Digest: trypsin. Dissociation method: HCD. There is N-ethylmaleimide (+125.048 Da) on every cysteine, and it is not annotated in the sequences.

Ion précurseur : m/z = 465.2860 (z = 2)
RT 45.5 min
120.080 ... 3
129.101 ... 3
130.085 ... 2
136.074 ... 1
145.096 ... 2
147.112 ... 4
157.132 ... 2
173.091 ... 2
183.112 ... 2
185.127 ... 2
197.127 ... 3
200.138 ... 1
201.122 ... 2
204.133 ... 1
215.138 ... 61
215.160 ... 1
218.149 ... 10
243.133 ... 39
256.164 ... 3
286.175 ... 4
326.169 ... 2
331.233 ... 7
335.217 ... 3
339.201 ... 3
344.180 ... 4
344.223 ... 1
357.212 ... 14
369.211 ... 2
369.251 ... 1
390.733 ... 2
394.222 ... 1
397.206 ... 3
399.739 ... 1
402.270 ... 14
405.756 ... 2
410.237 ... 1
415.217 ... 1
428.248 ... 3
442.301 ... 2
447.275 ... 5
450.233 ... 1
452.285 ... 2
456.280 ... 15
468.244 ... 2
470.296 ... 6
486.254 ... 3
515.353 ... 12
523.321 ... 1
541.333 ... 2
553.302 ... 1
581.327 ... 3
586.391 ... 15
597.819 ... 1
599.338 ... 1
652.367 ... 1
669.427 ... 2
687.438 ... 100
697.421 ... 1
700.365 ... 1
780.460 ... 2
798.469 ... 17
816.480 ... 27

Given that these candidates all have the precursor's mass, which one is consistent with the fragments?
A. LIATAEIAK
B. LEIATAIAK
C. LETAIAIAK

Candidate C: LETAIAIAK.

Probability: 0.99
Marked peaks: 129.101 y1-H2O, 130.085 y1-NH3, 145.096 TA-CO internal, 147.112 y1, 157.132 AI-CO internal, 173.091 TA internal, 185.127 AI internal, 200.138 y2-H2O, 201.122 y2-NH3, 215.138 a2, 218.149 y2, 243.133 b2, 256.164 AIA internal, 286.175 TAI internal, 326.169 b3-H2O, 331.233 y3, 335.217 y7-H2O 2+, 344.180 b3, 344.223 y7 2+, 357.212 TAIA internal, 369.251 AIAI internal, 397.206 b4-H2O, 399.739 y8-H2O 2+, 402.270 y4, 415.217 b4, 456.280 p-H2O 2+, 515.353 y5, 581.327 b6-H2O, 586.391 y6, 599.338 b6, 669.427 y7-H2O, 687.438 y7, 798.469 y8-H2O, 816.480 y8